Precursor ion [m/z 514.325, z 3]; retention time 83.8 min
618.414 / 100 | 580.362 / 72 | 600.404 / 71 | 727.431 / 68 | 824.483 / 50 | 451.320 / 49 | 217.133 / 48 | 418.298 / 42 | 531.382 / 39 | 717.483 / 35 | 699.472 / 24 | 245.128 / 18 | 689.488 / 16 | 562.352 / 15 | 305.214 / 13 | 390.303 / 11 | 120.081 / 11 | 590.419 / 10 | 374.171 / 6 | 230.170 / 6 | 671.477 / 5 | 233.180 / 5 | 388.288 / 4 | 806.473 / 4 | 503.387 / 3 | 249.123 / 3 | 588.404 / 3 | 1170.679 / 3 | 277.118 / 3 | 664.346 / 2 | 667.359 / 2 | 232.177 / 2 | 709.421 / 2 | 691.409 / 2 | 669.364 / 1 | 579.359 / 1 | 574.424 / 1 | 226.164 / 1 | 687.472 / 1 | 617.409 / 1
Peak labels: b3 = 618.41, y2 = 580.36, b3-H2O = 600.40, y3 = 727.43, y4 = 824.48, y1 = 451.32, int(PF-CO) = 217.13, b1 = 418.30, b2 = 531.38, b4 = 717.48, b4-H2O = 699.47, int(PF) = 245.13, a4 = 689.49, y2-H2O = 562.35, cleaved tag = 305.21, a1 = 390.30, imm(F) = 120.08, a3 = 590.42, int(PFE) = 374.17, y4-H2O = 806.47, a2 = 503.39, int(FE-CO) = 249.12, int(FE) = 277.12, y3-H2O = 709.42, y1^2 = 226.16
Assignment: (tmtpro)-LLSVPFEK(tmtpro) 0.99
Molecular formula: C61[13C]14H123N11[15N]4O18
Matched intensity: 95%
Backbone bonds with an ion: 7 of 7
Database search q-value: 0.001
Residues the ladder does not order: none

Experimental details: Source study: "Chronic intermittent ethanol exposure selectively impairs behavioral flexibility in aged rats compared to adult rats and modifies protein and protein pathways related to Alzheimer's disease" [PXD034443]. Biological source: Rattus norvegicus. Conditions of this sample: material: hippocampus; time: aged (70 weeks old at start); tmt mix: ethanol gavage and water gavage rats; fraction: 19. The digest was prepared with trypsin. What were the spectra measured on? Q Exactive HF.